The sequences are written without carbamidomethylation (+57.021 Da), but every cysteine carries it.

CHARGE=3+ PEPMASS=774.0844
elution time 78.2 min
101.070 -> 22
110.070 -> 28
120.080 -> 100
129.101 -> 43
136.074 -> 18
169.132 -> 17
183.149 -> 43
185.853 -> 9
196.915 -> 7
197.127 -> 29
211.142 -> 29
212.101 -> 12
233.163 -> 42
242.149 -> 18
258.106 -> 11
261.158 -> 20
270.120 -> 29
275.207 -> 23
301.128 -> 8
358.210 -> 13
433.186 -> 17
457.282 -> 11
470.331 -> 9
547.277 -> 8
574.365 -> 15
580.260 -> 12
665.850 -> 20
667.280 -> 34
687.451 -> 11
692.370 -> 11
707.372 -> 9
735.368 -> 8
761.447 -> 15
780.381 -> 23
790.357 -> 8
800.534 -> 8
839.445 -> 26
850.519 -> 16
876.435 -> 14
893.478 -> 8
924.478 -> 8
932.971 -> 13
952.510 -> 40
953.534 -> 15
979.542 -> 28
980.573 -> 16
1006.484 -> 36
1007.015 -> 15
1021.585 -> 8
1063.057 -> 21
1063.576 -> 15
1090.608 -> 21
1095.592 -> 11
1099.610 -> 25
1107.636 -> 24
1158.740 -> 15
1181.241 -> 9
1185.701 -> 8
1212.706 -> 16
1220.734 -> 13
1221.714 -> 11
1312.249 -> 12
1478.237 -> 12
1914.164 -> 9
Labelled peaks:
y2	275.207
y5	574.365
y6	687.451
y7	850.519
y8	979.542
b2	261.158
b7	839.445
b8	952.510
b9	1099.610
y18-NH3++	1095.592
a2	233.163
immonium F	120.080
immonium Y	136.074
Potential peptides: {"LFGEKTYLFLQ(deam)EYLDAIKK": 0.65, "LFGEKTYLFLQEYLDAIKK at M+1": 0.20}
Deamidation and a 13C precursor both add about 1 Da.
From protein: Serpin B3 (SERPINB3, P29508) | Location: 107-125 | Protein's organism: Homo sapiens | Neutral mass: 2319.231 Da

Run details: Derived from Homo sapiens. For digestion, trypsin was used. Fragmentation method: HCD.